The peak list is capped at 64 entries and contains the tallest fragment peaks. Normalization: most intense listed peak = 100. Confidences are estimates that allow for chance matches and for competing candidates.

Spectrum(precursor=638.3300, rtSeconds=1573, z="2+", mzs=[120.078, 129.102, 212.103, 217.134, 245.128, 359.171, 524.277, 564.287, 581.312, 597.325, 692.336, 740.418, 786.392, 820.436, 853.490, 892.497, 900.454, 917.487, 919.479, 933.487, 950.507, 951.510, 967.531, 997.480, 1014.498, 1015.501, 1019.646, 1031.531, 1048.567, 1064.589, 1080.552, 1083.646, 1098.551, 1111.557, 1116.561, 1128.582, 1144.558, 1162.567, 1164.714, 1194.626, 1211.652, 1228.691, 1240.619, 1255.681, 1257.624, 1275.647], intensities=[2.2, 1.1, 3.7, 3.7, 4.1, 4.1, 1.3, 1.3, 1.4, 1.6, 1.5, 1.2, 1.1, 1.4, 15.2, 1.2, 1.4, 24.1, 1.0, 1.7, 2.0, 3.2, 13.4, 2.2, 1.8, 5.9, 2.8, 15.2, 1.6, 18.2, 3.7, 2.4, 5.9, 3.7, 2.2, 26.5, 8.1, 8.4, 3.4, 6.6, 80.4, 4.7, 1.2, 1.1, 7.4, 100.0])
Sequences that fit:
1. FPNPKRM(ox)QEL [99%]
Molecular formula: C56H90N16O16S
Precursor error: +1.0 ppm
Protein's organism: Homo sapiens
Ion assignments: 692.336 [y5], 820.436 [y6], 917.487 [y7], 1031.531 [y8], 1128.582 [y9], 245.128 [b2], 359.171 [b3], 740.418 [b6], 1144.558 [b9], 853.490 [y7-CH4SO], 900.454 [y7-NH3], 967.531 [y8-CH4SO], 1014.498 [y8-NH3], 1064.589 [y9-CH4SO], 1111.557 [y9-NH3], 951.510 [b8-CH4SO], 1080.552 [b9-CH4SO], 217.134 [a2], 1116.561 [a9], 1275.647 [precursor], 786.392 [PKRM(ox)QE internal], 120.078 [imm(F)]

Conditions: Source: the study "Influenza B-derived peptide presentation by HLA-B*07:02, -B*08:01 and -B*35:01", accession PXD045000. Organism of origin: Homo sapiens. Sample details: strain: C1R.B*07:02; material: B-lymphoblastoid cells; genotype: transfected with HLA-B*07:02; treatment: uninfected; extract: HLA class I peptides immunopurified with W6/32 antibody; fraction: pool 6. Keep in mind that nobody digested this sample with a protease before measuring it. Which instrument? Q Exactive.